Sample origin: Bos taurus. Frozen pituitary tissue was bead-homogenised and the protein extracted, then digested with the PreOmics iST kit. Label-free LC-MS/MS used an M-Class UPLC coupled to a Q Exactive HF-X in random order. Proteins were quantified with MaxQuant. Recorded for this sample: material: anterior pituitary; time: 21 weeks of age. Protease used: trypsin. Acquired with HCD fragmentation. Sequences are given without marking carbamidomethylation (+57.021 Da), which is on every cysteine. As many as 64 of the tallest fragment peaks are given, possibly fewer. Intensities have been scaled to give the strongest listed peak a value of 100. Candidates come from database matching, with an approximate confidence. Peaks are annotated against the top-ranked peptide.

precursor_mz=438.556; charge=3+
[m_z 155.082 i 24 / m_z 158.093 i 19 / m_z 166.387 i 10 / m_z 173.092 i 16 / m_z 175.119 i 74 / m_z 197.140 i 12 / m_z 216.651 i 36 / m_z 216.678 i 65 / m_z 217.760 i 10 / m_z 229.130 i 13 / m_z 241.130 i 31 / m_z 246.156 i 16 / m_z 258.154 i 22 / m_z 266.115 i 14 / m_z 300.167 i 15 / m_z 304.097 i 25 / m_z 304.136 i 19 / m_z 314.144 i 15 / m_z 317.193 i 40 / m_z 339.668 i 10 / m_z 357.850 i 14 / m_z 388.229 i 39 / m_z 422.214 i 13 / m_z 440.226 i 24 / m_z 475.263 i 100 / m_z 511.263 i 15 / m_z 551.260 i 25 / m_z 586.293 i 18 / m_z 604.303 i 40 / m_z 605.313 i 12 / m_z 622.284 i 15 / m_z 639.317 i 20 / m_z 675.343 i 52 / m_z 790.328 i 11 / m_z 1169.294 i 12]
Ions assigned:
475.263 y5
175.119 y1
675.343 y7
604.303 y6
317.193 y3
388.229 y4
440.226 b4
155.082 int GP
639.317 b6
158.093 y1-NH3
586.293 y6-H2O
246.156 y2
511.263 b5
300.167 y3-NH3
229.130 y2-NH3
422.214 b4-H2O
Top hit: RGPEAQAESAAAR (very high)
Modified residues: none
Elemental formula: C52H88N20O20
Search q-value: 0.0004
From protein: Pro-opiomelanocortin (POMC, P01190)
Protein's organism: Bos taurus
Observed mass: 1312.646 Da
Stretches of unproven order: R1-E4